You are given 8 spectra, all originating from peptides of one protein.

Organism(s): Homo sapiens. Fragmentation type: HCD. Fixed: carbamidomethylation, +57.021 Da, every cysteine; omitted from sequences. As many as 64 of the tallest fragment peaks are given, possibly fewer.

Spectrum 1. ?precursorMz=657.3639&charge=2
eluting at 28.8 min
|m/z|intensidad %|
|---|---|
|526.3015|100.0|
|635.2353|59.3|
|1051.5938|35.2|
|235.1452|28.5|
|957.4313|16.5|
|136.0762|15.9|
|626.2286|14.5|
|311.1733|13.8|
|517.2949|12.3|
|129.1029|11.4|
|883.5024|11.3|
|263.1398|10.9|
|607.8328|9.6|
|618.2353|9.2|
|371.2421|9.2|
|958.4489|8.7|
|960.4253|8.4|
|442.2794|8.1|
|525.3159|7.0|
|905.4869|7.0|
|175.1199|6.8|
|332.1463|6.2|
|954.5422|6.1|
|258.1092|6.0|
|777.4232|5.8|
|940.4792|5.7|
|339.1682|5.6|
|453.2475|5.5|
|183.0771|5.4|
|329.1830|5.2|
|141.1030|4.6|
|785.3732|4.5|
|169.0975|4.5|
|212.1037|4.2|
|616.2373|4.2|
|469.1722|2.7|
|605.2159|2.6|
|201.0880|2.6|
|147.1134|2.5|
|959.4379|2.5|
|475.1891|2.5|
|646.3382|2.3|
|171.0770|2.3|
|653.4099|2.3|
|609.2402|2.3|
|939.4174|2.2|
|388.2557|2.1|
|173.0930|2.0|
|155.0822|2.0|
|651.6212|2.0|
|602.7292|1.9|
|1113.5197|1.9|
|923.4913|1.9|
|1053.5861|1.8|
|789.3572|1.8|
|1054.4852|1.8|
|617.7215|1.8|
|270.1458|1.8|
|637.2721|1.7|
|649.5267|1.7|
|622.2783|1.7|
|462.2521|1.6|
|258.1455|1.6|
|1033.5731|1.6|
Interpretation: VYPATEKHLQK 99%
Peaks accounted for: 129.1029 = y1-H2O, 136.0762 = imm. Y, 141.1030 = internal PA-CO, 147.1134 = y1, 155.0822 = internal AT-H2O, 169.0975 = internal PA, 173.0930 = internal AT, 235.1452 = a2, 258.1455 = y2-NH3, 263.1398 = b2, 270.1458 = internal PAT, 388.2557 = y3, 517.2949 = y9-H2O++, 525.3159 = y4, 526.3015 = y9++, 607.8328 = y10++, 653.4099 = y5, 883.5024 = y7, 954.5422 = y8, 1033.5731 = y9-H2O, 1051.5938 = y9

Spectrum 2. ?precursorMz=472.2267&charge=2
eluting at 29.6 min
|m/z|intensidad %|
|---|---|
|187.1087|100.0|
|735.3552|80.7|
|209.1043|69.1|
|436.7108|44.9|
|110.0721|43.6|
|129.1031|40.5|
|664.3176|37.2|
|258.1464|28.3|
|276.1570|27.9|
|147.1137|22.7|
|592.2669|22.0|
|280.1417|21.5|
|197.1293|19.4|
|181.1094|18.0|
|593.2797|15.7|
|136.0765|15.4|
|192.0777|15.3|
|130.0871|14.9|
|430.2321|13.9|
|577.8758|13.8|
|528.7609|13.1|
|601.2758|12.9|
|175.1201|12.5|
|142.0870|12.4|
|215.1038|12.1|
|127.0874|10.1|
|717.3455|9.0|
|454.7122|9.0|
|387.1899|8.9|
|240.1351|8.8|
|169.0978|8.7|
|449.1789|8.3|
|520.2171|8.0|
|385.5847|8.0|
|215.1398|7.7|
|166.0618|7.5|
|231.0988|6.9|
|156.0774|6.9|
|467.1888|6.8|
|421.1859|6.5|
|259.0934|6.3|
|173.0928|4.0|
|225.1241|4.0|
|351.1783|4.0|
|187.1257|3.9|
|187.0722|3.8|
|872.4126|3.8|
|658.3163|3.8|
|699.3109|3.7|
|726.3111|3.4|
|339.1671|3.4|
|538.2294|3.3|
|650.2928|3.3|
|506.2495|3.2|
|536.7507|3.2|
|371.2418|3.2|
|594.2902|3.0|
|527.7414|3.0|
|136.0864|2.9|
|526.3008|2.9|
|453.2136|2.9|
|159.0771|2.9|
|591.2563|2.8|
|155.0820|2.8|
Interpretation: AHAASTEEK 99%
Peaks accounted for: 110.0721 = imm. H, 129.1031 = y1-H2O, 130.0871 = y1-NH3, 147.1137 = y1, 159.0771 = internal AS, 181.1094 = a2, 209.1043 = b2, 231.0988 = internal TE, 258.1464 = y2-H2O, 259.0934 = internal EE, 276.1570 = y2, 280.1417 = b3, 351.1783 = b4, 387.1899 = y3-H2O, 436.7108 = y8++, 506.2495 = y4, 593.2797 = y5, 650.2928 = b7-H2O, 664.3176 = y6, 717.3455 = y7-H2O, 735.3552 = y7, 872.4126 = y8

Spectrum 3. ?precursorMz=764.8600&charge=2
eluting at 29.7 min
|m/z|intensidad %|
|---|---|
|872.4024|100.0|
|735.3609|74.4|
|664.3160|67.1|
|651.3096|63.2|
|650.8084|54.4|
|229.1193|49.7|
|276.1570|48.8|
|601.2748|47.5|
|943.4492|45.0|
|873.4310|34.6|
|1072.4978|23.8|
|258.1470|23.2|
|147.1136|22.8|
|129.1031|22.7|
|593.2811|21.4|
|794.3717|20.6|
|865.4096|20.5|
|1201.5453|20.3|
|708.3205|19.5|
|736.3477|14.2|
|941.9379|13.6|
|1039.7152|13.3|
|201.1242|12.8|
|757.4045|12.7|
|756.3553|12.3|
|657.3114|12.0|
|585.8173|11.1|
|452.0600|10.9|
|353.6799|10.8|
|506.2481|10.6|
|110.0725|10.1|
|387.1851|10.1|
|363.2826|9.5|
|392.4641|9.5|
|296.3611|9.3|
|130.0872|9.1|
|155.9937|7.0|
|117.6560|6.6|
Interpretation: LDVEEAHAASTEEK 99%
Peaks accounted for: 110.0725 = imm. H, 129.1031 = y1-H2O, 130.0872 = y1-NH3, 147.1136 = y1, 201.1242 = a2, 229.1193 = b2, 258.1470 = y2-H2O, 276.1570 = y2, 387.1851 = y3-H2O, 506.2481 = y4, 593.2811 = y5, 601.2748 = y11++, 650.8084 = y12++, 651.3096 = y12++ iso1, 657.3114 = b6, 664.3160 = y6, 708.3205 = y13++, 735.3609 = y7, 756.3553 = p-NH3++, 794.3717 = b7, 865.4096 = b8, 943.4492 = y9, 1072.4978 = y10, 1201.5453 = y11

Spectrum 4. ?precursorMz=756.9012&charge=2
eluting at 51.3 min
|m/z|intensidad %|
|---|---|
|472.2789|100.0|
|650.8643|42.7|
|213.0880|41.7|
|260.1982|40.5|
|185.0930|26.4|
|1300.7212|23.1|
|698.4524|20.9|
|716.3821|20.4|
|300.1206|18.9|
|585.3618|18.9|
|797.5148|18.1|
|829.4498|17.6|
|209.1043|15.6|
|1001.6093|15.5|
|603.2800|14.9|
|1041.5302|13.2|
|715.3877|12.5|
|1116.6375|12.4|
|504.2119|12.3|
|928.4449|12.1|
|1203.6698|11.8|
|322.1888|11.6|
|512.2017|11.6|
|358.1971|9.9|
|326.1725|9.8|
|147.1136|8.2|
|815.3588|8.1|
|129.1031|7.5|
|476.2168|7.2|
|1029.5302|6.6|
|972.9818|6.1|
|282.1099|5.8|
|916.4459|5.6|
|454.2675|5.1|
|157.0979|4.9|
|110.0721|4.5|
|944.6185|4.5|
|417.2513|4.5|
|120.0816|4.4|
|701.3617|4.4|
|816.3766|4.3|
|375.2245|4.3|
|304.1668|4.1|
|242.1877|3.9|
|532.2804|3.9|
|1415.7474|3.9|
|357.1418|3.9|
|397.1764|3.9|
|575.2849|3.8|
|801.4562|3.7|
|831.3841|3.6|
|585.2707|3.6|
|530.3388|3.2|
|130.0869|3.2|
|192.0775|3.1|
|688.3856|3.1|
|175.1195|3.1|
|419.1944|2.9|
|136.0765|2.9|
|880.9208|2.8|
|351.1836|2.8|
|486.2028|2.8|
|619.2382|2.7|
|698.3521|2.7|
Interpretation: PDPSDGFVLIPDLK 99%
Peaks accounted for: 120.0816 = imm. F, 129.1031 = y1-H2O, 130.0869 = y1-NH3, 147.1136 = y1, 185.0930 = a2, 213.0880 = b2, 242.1877 = y2-H2O, 260.1982 = y2, 282.1099 = internal DPS-H2O, 300.1206 = internal DPS, 304.1668 = internal GFV, 326.1725 = internal IPD, 357.1418 = internal PSDG, 358.1971 = y3-NH3, 375.2245 = y3, 397.1764 = b4, 417.2513 = internal GFVL, 419.1944 = internal DGFV, 454.2675 = y4-H2O, 472.2789 = y4, 504.2119 = internal PSDGF, 512.2017 = b5, 585.3618 = y5, 603.2800 = internal PSDGFV, 650.8643 = y12++, 698.4524 = y6, 797.5148 = y7, 815.3588 = b8, 928.4449 = b9, 1001.6093 = y9, 1041.5302 = b10, 1116.6375 = y10, 1203.6698 = y11, 1300.7212 = y12, 1415.7474 = y13

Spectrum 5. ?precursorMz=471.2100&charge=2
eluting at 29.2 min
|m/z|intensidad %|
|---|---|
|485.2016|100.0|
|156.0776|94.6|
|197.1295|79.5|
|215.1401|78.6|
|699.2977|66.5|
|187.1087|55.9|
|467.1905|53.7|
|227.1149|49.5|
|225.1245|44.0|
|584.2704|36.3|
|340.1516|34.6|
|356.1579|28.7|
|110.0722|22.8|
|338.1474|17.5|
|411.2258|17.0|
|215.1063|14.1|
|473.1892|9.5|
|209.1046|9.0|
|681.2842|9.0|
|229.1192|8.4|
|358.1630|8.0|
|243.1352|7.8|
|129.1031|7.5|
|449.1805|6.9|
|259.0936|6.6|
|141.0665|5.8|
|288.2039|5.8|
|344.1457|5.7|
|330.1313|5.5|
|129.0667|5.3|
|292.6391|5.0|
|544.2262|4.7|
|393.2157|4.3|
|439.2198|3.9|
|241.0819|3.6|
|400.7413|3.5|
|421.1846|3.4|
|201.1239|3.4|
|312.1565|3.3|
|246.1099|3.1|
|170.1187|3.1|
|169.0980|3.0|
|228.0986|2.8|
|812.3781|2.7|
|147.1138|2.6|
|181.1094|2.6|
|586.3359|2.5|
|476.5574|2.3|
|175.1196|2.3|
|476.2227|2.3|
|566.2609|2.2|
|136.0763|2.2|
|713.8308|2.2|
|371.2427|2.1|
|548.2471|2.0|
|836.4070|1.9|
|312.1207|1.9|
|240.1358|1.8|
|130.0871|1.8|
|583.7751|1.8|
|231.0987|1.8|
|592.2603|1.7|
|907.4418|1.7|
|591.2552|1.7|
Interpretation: ELDVEEAH 90%
Peaks accounted for: 110.0722 = imm. H, 156.0776 = y1, 201.1239 = internal LD-CO, 209.1046 = y2-H2O, 215.1401 = a2, 225.1245 = b2-H2O, 227.1149 = y2, 229.1192 = internal LD, 231.0987 = internal EE-CO, 241.0819 = internal EE-H2O, 243.1352 = b2, 259.0936 = internal EE, 292.6391 = y5++, 312.1207 = internal EEA-H2O, 330.1313 = internal EEA, 338.1474 = y3-H2O, 340.1516 = b3-H2O, 344.1457 = internal DVE, 356.1579 = y3, 358.1630 = b3, 439.2198 = b4-H2O, 467.1905 = y4-H2O, 473.1892 = internal DVEE, 485.2016 = y4, 566.2609 = y5-H2O, 584.2704 = y5, 681.2842 = y6-H2O, 699.2977 = y6, 812.3781 = y7

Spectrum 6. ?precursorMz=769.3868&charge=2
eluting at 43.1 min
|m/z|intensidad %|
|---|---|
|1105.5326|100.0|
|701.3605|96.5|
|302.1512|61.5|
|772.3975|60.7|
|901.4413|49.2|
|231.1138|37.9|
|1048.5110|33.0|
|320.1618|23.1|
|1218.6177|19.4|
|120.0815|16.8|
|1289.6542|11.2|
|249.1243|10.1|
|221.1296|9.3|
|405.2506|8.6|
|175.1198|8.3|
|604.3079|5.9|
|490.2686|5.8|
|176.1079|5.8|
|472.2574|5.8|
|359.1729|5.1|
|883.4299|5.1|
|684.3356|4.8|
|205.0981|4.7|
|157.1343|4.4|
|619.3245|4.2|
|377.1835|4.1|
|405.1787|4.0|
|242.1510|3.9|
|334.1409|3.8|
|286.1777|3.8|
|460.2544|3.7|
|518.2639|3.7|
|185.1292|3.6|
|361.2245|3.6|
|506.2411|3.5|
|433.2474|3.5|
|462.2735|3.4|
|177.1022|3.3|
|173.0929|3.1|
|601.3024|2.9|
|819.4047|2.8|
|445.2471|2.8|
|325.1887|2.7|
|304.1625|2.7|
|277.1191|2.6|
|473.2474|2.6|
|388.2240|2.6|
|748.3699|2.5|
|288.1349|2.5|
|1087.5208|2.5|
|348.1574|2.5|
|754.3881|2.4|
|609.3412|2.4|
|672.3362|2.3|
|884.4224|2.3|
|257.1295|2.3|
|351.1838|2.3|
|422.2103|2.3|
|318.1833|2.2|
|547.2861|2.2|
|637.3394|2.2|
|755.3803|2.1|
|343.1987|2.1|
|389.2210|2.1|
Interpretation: FTALGFEAPGSGVER 99%
Peaks accounted for: 120.0815 = imm. F, 157.1343 = internal AL-CO, 173.0929 = internal TA, 175.1198 = y1, 177.1022 = internal GF-CO, 185.1292 = internal AL, 205.0981 = internal GF, 221.1296 = a2, 231.1138 = b2-H2O, 242.1510 = internal ALG, 249.1243 = b2, 277.1191 = internal FE, 286.1777 = internal TAL, 302.1512 = b3-H2O, 304.1625 = y2, 318.1833 = internal LGF, 320.1618 = b3, 334.1409 = internal GFE, 343.1987 = internal TALG, 348.1574 = internal FEA, 351.1838 = y7++, 389.2210 = internal ALGF, 405.1787 = internal GFEA, 405.2506 = a4, 433.2474 = b4, 460.2544 = y4, 462.2735 = a5, 472.2574 = b5-H2O, 490.2686 = b5, 547.2861 = y5, 601.3024 = y12-NH3++, 604.3079 = y6, 609.3412 = a6, 619.3245 = b6-H2O, 637.3394 = b6, 684.3356 = y7-NH3, 701.3605 = y7, 748.3699 = b7-H2O, 754.3881 = y8-H2O, 772.3975 = y8, 819.4047 = b8-H2O, 883.4299 = y9-H2O, 884.4224 = y9-NH3, 901.4413 = y9, 1048.5110 = y10, 1087.5208 = y11-H2O, 1105.5326 = y11, 1218.6177 = y12, 1289.6542 = y13

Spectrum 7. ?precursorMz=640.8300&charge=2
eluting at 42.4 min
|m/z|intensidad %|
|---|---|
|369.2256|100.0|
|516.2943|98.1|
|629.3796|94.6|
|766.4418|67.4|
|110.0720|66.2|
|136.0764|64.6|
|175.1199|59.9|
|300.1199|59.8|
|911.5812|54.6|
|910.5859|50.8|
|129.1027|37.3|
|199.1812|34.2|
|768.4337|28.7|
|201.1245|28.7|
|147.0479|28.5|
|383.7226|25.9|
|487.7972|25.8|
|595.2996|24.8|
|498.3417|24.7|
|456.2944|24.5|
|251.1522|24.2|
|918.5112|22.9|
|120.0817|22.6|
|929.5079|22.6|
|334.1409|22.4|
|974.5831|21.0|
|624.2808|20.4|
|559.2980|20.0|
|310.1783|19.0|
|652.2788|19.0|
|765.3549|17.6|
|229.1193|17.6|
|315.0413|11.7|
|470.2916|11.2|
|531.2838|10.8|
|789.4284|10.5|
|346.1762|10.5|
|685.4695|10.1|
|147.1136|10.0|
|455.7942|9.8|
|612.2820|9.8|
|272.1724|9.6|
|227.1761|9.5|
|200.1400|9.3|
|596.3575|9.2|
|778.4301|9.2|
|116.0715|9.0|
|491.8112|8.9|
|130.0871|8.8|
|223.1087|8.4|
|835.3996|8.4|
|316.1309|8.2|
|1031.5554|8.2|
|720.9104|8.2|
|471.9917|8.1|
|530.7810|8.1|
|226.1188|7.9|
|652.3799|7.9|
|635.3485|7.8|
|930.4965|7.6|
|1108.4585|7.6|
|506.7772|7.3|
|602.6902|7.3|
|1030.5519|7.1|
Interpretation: YSTYHLFPPR 90%
Peaks accounted for: 110.0720 = imm. H, 120.0817 = imm. F, 136.0764 = imm. Y, 175.1199 = y1, 223.1087 = a2, 251.1522 = internal HL, 272.1724 = y2, 334.1409 = b3-H2O, 369.2256 = y3, 383.7226 = y6++, 506.7772 = y8-H2O++, 516.2943 = y4, 559.2980 = y9++, 624.2808 = a5, 629.3796 = y5, 652.2788 = b5, 765.3549 = b6, 766.4418 = y6, 929.5079 = y7, 1030.5519 = y8, 1031.5554 = y8 iso1

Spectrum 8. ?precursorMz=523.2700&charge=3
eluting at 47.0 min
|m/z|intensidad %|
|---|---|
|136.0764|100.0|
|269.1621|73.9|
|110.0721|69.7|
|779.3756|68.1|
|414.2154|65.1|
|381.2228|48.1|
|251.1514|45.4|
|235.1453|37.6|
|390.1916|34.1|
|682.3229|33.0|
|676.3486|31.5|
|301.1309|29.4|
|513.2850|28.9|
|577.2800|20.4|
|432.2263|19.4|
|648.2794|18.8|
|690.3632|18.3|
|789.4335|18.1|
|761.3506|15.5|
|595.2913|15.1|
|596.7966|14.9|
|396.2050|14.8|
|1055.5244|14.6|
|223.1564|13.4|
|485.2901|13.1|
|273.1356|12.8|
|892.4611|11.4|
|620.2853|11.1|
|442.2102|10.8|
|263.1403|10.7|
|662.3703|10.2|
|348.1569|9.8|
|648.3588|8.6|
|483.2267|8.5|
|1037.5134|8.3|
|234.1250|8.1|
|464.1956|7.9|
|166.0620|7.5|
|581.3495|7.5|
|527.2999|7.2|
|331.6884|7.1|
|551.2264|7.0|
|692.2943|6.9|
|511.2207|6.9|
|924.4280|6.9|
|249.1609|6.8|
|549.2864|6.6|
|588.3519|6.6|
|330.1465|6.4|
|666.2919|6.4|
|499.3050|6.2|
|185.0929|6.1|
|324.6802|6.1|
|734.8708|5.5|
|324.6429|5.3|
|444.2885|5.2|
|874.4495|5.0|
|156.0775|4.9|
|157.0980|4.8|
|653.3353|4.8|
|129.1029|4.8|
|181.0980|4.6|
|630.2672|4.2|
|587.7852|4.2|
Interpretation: VYLHYLPSYYHL 99%
Peaks accounted for: 110.0721 = imm. H, 136.0764 = imm. Y, 157.0980 = internal PS-CO, 185.0929 = internal PS, 235.1453 = a2, 251.1514 = y2-H2O, 263.1403 = b2, 269.1621 = y2, 273.1356 = internal HY-CO, 301.1309 = internal HY, 330.1465 = internal PSY-H2O, 348.1569 = internal PSY, 390.1916 = y6++, 414.2154 = y3-H2O, 432.2263 = y3, 464.1956 = internal YYH, 485.2901 = a4, 511.2207 = internal PSYY, 513.2850 = b4, 527.2999 = internal LHYL, 551.2264 = internal SYYH, 577.2800 = y4-H2O, 587.7852 = y9-H2O++, 595.2913 = y4, 596.7966 = y9++, 648.2794 = internal PSYYH, 653.3353 = y10++, 676.3486 = b5, 682.3229 = y5, 734.8708 = y11++, 779.3756 = y6, 789.4335 = b6, 874.4495 = y7-H2O, 892.4611 = y7, 1037.5134 = y8-H2O, 1055.5244 = y8

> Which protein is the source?
m7GpppX diphosphatase (DCPS, Q96C86).

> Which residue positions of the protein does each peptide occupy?
ELDVEEAH (14-21), LDVEEAHAASTEEK (15-28), AHAASTEEK (20-28), YSTYHLFPPR (113-122), VYPATEKHLQK (132-142), PDPSDGFVLIPDLK (194-207), VYLHYLPSYYHL (265-276), FTALGFEAPGSGVER (280-294).

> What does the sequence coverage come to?
Sequence coverage is 23% (77 of 337 residues).